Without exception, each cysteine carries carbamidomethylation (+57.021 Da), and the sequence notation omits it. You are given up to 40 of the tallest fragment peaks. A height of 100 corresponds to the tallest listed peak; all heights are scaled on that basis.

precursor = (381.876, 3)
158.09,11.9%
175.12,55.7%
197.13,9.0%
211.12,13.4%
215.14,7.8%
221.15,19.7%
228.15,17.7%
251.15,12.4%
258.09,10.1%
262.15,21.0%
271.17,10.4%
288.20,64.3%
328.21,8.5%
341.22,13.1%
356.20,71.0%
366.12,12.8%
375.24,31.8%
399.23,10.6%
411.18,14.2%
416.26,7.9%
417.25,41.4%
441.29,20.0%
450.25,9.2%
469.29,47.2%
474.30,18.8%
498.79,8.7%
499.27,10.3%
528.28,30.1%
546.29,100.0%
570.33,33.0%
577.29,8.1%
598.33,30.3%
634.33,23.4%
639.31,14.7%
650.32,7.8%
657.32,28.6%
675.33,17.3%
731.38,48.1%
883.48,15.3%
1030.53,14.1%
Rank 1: ARQLEEELR [very high]
Modifications: none
Elemental formula: C47H82N16O17
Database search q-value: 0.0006
Neutral mass: 1142.606 Da
Order not shown by the fragments: A1-R2
Labelled peaks: {"158.09": "y1-NH3+", "175.12": "y1+", "211.12": "b2-NH3+", "228.15": "b2+", "271.17": "y2-NH3+", "288.20": "y2+", "328.21": "a3+", "356.20": "b3+", "399.23": "y3-H2O+", "417.25": "y3+", "441.29": "a4+", "469.29": "b4+", "528.28": "y4-H2O+", "546.29": "y4+", "570.33": "a5+", "598.33": "b5+", "657.32": "y5-H2O+", "675.33": "y5+"}

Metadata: This one is from Homo sapiens. Experimental condition: material: kidney glomeruli (laser-microdissected, FFPE biopsy); clinical group: membranous nephropathy. Protease: trypsin. MS/MS acquired on Q Exactive.